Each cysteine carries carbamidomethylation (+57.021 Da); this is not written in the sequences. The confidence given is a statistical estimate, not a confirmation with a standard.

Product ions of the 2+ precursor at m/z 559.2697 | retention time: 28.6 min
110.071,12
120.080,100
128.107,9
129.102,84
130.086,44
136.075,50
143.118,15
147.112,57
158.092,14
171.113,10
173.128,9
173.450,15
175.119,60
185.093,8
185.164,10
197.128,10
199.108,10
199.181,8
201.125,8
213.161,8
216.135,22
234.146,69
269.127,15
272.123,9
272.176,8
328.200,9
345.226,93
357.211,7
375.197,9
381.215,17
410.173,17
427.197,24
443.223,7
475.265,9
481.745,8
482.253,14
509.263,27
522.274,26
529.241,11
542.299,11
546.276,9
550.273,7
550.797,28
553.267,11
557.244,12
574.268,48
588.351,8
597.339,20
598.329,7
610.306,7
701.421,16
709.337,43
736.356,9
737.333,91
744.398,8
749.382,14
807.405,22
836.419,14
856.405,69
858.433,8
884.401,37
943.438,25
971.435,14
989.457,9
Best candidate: [Delta:H(2)C(2)]-ERDFYFSK
Estimated probability: 65%
Precursor neutral mass: 1116.525 Da
Fragment assignments:
147.112	y1+
234.146	y2+
381.215	y3+
481.745	y7++
427.197	b3+
574.268	b4+
737.333	b5+
884.401	b6+
971.435	b7+
129.102	y1-H2O+
130.086	y1-NH3+
216.135	y2-H2O+
410.173	b3-NH3+
557.244	b4-NH3+
546.276	a4+
709.337	a5+
856.405	a6+
943.438	a7+
550.273	prec-H2O++
120.080	imm(F)
136.075	imm(Y)

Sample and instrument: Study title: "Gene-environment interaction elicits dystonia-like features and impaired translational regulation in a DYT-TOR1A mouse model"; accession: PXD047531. Biological source: Mus musculus. The study tests whether a peripheral nerve crush injury triggers dystonia-like movement in mice carrying the DYT-TOR1A knock-in mutation, compared with wild-type mice. Cortex, striatum and cerebellum from injured and naive animals were profiled by proteomics as part of a multi-omic analysis. Sample details: material: cerebral cortex; treatment: naive (no nerve injury); fraction: 5. Proteins were cut into peptides with trypsin. Data were collected with HCD fragmentation on Orbitrap Fusion.